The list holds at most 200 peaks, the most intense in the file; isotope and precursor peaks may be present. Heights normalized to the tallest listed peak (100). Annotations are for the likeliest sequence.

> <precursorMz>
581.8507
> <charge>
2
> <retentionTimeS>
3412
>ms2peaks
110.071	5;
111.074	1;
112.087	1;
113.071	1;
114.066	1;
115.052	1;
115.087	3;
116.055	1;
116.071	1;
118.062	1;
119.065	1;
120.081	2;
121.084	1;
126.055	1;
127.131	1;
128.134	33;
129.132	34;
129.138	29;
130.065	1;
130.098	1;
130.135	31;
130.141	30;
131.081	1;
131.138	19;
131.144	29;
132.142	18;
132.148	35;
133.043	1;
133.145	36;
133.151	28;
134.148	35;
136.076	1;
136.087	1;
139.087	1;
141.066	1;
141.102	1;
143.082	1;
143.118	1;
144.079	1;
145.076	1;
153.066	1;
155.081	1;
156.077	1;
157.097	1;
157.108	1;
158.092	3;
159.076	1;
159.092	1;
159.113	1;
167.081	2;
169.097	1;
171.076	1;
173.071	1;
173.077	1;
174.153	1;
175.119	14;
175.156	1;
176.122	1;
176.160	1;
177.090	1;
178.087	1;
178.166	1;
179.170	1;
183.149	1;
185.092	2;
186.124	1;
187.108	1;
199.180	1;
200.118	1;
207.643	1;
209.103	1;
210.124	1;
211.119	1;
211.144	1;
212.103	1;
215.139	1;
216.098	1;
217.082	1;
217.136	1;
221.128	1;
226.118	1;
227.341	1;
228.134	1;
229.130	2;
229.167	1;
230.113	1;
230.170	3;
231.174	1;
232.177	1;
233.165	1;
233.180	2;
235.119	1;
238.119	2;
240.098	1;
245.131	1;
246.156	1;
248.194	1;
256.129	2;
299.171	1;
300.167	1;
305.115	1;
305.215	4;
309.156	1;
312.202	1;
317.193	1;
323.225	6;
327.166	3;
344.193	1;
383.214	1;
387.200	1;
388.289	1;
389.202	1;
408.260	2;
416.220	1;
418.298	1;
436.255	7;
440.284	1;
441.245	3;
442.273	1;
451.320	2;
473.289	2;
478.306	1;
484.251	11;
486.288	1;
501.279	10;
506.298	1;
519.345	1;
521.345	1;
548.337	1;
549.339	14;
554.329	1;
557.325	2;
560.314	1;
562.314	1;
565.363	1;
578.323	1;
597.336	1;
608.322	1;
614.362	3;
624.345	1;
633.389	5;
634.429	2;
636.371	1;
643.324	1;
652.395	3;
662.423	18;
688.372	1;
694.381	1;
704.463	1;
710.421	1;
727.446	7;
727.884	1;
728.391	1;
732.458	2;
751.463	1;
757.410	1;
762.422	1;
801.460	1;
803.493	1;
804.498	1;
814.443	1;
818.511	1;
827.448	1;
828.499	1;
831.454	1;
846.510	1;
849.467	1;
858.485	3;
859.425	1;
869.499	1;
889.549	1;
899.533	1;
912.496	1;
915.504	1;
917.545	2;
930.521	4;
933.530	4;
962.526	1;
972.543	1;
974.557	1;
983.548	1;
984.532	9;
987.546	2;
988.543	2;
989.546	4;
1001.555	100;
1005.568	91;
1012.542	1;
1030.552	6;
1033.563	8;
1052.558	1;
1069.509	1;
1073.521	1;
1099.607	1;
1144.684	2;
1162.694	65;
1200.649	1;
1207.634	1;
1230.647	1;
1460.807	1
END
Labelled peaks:
y1	175.119
y2	246.156
y3	317.193
y5	501.279
y6	614.362
y7	727.446
b1	436.255
b2	549.339
b3	662.423
b5	846.510
b6	917.545
y1-H2O	157.108
y1-NH3	158.092
y2-NH3	229.130
y3-NH3	300.167
y4-NH3	387.200
y5-NH3	484.251
y6-NH3	597.336
y6-NH3²⁺	299.171
y7-NH3	710.421
b5-H2O	828.499
b6-H2O	899.533
a1	408.260
a2	521.345
a3	634.429
a5	818.511
a6	889.549
precursor	1162.694
internal-SAA-H2O	212.103
internal-SAA	230.113
internal-PSA-H2O	238.119
internal-PSA	256.129
internal-PSAA	327.166
R-NH3 immonium	112.087
whole tag	305.215
reporter ion	127.131
reporter ion	128.134
reporter ion	129.132
reporter ion	129.138
reporter ion	130.135
reporter ion	130.141
reporter ion	131.138
reporter ion	131.144
reporter ion	132.142
reporter ion	132.148
reporter ion	133.145
reporter ion	133.151
reporter ion	134.148
y1 isotope	176.122
Proposed sequence: [TMTpro]-MLIPSAAR
Reliability: 99%
Modifications: a TMTpro tag on the N-terminus; Chemical formula: C45[13C]7H92N12[15N]2O13S; Calculated mass: 1161.6865 Da; Mass error: +0.3 ppm; Intensity explained: 62%; Cleavages seen: 6 of 7; Measured neutral mass: 1161.687 Da; Specificity: one end was not made by the enzyme

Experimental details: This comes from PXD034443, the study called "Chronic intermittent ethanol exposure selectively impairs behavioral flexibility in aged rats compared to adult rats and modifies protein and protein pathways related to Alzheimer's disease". The analysed material came from Rattus norvegicus. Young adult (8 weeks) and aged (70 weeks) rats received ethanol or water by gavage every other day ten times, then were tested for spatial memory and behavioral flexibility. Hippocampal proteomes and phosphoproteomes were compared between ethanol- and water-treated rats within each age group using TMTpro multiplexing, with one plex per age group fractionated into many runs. Sample details: material: hippocampus; time: aged (70 weeks old at start); tmt mix: ethanol gavage and water gavage rats; fraction: 5. Digest: trypsin. The measurements were made on Q Exactive HF.